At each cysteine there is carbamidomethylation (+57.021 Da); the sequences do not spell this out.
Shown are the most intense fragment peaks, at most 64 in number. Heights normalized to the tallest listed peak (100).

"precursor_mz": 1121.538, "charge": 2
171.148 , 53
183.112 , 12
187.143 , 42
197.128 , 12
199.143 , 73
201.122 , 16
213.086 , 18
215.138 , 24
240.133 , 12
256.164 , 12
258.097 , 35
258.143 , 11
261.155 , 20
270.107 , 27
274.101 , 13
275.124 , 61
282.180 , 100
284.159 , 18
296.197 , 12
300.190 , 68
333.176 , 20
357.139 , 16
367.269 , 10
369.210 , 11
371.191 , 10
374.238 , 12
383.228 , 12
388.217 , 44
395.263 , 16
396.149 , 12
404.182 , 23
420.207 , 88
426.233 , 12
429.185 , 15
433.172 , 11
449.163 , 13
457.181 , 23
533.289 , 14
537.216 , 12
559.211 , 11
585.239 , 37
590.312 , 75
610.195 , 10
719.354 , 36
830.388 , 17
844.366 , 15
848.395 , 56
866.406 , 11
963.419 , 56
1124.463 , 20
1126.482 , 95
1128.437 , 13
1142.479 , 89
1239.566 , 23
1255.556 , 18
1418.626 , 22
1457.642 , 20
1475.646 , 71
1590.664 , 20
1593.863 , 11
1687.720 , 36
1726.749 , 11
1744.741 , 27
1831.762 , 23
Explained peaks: 261.155 -> y2, 374.238 -> y3, 275.124 -> b2, 537.216 -> b4, 1128.437 -> b9, 404.182 -> b3-H2O
Candidate sequences:
  HHFDDM[Oxidation]ETVKEILEQLNK 90%
Modifications: oxidation on M6
Chemical formula: C97H152N26O33S
Protein's organism: Flavobacterium johnsoniae
Neutral mass: 2241.061 Da

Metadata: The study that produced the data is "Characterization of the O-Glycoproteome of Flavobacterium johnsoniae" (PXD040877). The sample was sourced from Flavobacterium johnsoniae UW101. Sample details: strain: UW101; material: soluble fraction; extract: SDS-PAGE gel bands, trypsin digest. Peptides were generated by digestion with trypsin. Mass spectrometer used: Orbitrap Fusion Lumos.